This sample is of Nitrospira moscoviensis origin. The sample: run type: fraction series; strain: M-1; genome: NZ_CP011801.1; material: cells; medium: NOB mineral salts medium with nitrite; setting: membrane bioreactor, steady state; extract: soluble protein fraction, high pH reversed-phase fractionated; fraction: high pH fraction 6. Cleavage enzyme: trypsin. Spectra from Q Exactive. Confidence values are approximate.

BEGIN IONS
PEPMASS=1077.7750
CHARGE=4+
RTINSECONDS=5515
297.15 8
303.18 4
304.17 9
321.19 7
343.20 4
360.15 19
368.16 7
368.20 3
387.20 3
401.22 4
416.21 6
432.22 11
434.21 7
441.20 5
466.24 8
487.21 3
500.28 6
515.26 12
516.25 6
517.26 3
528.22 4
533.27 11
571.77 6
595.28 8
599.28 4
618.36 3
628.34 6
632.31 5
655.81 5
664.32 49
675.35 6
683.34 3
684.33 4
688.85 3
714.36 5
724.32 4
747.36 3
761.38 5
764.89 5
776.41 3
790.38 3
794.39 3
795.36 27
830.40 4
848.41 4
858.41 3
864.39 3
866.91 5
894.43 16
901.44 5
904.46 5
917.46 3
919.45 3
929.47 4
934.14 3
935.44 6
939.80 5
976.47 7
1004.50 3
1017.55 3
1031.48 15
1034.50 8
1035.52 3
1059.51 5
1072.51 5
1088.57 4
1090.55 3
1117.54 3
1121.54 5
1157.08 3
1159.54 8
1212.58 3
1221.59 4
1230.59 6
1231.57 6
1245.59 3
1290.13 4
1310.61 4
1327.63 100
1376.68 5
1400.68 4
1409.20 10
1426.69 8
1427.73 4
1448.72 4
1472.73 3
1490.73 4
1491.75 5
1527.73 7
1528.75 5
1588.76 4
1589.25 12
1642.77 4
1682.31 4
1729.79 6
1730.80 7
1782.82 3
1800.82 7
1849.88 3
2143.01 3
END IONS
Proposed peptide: FGVQTIDSVGQPFDPAAHQAVTQIASDTVPAQHVAEEYQR
Match probability: 0.99
Modified residues: none | Theoretical neutral mass: 4307.0883 Da | Error: -4.0 ppm | Matched intensity: 68% | Bonds covered: 29 of 39 | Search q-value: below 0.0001 | Species: Nitrospira moscoviensis | Neutral mass: 4307.071 Da | Stretches of unproven order: F1-V3, V9-G10, P12-F13, A16-Q19, T22-I24, Q39-R40
Marked peaks: 297.15 PAQ internal; 303.18 y_2; 304.17 b_3; 343.20 QTI internal; 360.15 PFD internal; 432.22 b_4; 434.21 PAQH internal; 466.24 y_3; 515.26 b_5-H2O; 516.25 y_8²⁺; 533.27 b_5; 571.77 y_9-NH3²⁺; 595.28 y_4; 599.28 PFDPAA internal; 628.34 b_6-H2O; 655.81 y_11-NH3²⁺; 664.32 y_11²⁺; 724.32 y_5; 761.38 b_7; 795.36 y_6; 830.40 b_8-H2O; 848.41 b_8; 894.43 y_7; 929.47 b_9-H2O; 939.80 y_26³⁺; 1004.50 b_10; 1031.48 y_8; 1059.51 y_29³⁺; 1121.54 y_20²⁺; 1157.08 y_21²⁺; 1159.54 y_9; 1212.58 b_12-NH3; 1221.59 y_34³⁺; 1230.59 y_10; 1290.13 b_25²⁺; 1310.61 y_11-NH3; 1327.63 y_11; 1376.68 b_13; 1400.68 y_26-NH3²⁺; 1409.20 y_26²⁺; 1426.69 y_12; 1527.73 y_13; 1588.76 b_15; 1642.77 y_14; 1729.79 y_15; 1730.80 y_15 iso1; 1782.82 y_16-H2O; 1800.82 y_16; 1849.88 b_18-H2O; 2143.01 y_19